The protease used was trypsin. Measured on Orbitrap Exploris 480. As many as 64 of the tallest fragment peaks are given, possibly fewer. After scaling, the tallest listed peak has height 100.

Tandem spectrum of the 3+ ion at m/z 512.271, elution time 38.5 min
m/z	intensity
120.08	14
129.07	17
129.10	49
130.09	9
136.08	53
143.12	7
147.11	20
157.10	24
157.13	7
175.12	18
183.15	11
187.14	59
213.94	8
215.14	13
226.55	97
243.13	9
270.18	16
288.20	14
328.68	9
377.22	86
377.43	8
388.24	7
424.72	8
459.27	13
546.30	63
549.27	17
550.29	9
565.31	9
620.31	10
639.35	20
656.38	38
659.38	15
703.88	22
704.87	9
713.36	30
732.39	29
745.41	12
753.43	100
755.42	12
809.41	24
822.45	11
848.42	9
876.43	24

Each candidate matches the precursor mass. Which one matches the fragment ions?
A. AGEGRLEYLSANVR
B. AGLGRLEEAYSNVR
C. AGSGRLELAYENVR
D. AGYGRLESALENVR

A fits best. Matched ions (b and y): 12 for A, 5 for B, 5 for C and 5 for D.

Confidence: 0.99
Assigned peaks:
m/z 129.07: b2
m/z 136.08: imm(Y)
m/z 175.12: y1
m/z 388.24: y3
m/z 459.27: y4
m/z 546.30: y5
m/z 639.35: y11 2+
m/z 659.38: y6
m/z 703.88: y12 2+
m/z 713.36: b7
m/z 732.39: y13 2+
m/z 822.45: y7
m/z 876.43: b8